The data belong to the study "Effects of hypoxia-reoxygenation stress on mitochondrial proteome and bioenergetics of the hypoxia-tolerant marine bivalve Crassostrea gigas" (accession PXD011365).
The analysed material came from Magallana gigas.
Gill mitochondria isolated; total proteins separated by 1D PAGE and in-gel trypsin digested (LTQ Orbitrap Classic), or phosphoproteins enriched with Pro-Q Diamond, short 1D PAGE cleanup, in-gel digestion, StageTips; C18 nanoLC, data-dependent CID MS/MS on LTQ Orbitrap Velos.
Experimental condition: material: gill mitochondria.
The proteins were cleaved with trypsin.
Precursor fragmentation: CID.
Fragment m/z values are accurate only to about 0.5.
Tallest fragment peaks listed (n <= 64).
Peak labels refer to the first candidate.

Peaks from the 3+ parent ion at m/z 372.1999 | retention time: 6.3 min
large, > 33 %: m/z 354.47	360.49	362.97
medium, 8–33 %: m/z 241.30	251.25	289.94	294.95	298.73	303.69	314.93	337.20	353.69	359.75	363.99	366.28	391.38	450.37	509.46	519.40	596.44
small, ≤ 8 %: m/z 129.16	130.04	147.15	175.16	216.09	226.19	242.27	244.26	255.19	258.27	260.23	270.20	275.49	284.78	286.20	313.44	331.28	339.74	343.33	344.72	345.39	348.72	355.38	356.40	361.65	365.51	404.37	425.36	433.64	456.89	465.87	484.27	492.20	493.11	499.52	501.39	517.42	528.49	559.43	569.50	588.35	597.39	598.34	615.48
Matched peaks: y1 175.16 | y3 391.38 | y4 519.40 | y5++ 303.69 | b3 313.44 | b5 509.46 | b6 596.44 | b6++ 298.73 | b7++ 362.97 | y5-H2O++ 294.95 | prec-H2O+++ 366.28 | b6 iso1 597.39
Sequence: SPKPVSQTDR
Posterior probability: 99%
Elemental formula: C46H79N15O17
Explained intensity: 29%
Residues whose order the peaks leave open: S1-K3, P4-V5, T8-D9